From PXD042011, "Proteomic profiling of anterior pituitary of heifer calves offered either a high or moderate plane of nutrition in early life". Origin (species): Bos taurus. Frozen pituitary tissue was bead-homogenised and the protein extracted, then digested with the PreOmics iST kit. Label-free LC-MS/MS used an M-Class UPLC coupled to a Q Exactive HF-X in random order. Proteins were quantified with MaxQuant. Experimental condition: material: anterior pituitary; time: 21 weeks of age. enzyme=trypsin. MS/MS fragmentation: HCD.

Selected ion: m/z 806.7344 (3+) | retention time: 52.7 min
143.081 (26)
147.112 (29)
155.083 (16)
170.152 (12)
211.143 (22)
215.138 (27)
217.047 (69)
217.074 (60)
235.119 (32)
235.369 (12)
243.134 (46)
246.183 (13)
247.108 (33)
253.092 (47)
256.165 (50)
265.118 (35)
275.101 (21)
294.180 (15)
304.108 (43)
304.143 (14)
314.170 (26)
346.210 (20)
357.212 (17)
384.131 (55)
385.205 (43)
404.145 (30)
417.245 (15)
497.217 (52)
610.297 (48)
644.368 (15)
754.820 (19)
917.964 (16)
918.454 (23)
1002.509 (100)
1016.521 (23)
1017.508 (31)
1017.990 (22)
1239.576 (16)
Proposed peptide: AALEAQQELEDRYQEVQAAQK, probability 0.90
Formula: C102H164N30O38
Error: -0.4 ppm
Bonds covered: 8 of 20
Source protein: Laminin subunit gamma 3 (LAMC3, F1N0T1)
Protein positions: 1207-1227
Protein's organism: Bos taurus
Order not fixed by the main ion series: A5-Q6, Q7-E15, V16-Q17, A19-Q20
Annotated peaks: b2 143.081 | y1 147.112 | b3 256.165 | int(ALE) 314.170 | y3 346.210 | a4 357.212 | b4 385.205 | y4 417.245 | y6 644.368 | y15²⁺ 917.964 | y17²⁺ 1017.508